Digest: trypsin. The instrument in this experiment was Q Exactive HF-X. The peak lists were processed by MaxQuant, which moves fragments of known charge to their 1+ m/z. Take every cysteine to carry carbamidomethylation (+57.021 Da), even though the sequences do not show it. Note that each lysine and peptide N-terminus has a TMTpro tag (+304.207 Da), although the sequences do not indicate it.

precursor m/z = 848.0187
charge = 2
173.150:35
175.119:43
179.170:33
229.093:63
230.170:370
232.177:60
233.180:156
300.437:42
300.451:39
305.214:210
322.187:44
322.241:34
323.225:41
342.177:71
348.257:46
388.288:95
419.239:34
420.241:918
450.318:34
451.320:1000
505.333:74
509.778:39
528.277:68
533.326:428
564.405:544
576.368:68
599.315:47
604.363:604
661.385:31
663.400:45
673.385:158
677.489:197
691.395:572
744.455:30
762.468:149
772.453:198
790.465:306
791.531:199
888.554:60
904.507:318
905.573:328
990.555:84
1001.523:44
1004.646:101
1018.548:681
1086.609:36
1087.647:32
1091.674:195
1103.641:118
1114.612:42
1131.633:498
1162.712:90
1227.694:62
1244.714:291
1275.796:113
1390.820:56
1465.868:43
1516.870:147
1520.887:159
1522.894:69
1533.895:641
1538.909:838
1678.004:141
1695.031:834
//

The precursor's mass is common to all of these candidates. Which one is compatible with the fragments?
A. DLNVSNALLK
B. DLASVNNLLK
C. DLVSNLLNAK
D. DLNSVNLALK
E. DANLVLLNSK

B, peptide DLASVNNLLK.

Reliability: 0.99
Identified fragments: 451.320 [y1], 420.241 [b1], 1695.031 [prec], 1018.548 [b7], 604.363 [b3], 691.395 [b4], 564.405 [y2], 1131.633 [b8], 533.326 [b2], 905.573 [y5], 904.507 [b6], 790.465 [b5], 1244.714 [b9], 305.214 [intact tag], 791.531 [y4], 772.453 [b5-18], 677.489 [y3], 1091.674 [y7], 673.385 [b4-18], 762.468 [a5], 1103.641 [a8], 1275.796 [y9], 1004.646 [y6], 1162.712 [y8], 990.555 [a7], 505.333 [a2], 342.177 [int. NNL], 576.368 [a3], 229.093 [int. NN], 1227.694 [b9-17], 888.554 [y5-17], 663.400 [a4], 1001.523 [b7-17], 1114.612 [b8-17]